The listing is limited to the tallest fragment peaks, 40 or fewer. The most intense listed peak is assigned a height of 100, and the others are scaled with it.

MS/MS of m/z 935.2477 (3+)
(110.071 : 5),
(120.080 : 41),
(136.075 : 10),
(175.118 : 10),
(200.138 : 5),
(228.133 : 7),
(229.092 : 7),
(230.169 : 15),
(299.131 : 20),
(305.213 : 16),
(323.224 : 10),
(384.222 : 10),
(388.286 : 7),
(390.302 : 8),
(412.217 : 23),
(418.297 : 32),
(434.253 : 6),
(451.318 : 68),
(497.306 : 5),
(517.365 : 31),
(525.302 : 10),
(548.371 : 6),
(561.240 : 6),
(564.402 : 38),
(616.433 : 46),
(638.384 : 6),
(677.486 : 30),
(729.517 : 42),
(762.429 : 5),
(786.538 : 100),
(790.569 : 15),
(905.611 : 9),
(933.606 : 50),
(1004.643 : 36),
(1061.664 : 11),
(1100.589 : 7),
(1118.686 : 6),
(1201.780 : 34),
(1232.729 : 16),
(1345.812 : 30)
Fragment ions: immonium F = 120.080, internal-NI-CO = 200.138, internal-NI = 228.133, internal-GGN = 229.092, internal-PSN = 299.131, cleaved tag = 305.213, a1 = 390.302, internal-PSNL = 412.217, b1 = 418.297, y1 = 451.318, b2 = 517.365, internal-PSNLL = 525.302, y2 = 564.402, b3 = 616.433, internal-PSNLLL = 638.384, y3 = 677.486, b4 = 729.517, b5 = 786.538, y4 = 790.569, a6 = 905.611, b6 = 933.606, b7 = 1004.643, b8 = 1061.664, b9 = 1118.686, y8 = 1201.780, b10 = 1232.729, b11 = 1345.812
Putative peptide: (+304.21)-IVVLGFAGGNIASVPSNLLLLK(+304.21)
Confidence: near certain
Next best: none found
Mods: a TMTpro tag on the N-terminus and a TMTpro tag on K22
Chemical formula: C119[13C]14H225N27[15N]4O33
Precursor error: -0.7 ppm
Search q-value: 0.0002
Protein: Quinone oxidoreductase-like protein 2 (Cryzl2, Q3UNZ8)
Residues: 259-280
Measured neutral mass: 2802.721 Da
Order taken from the database: A12-V14, P15-L18

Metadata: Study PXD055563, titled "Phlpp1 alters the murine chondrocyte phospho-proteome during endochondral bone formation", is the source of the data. The biological source of the sample is Mus musculus. Conditions of this sample: material: chondrocytes; extract: total protein (unenriched); fraction: 11. Protease for the digest: trypsin. Instrument of acquisition: Orbitrap Fusion Lumos.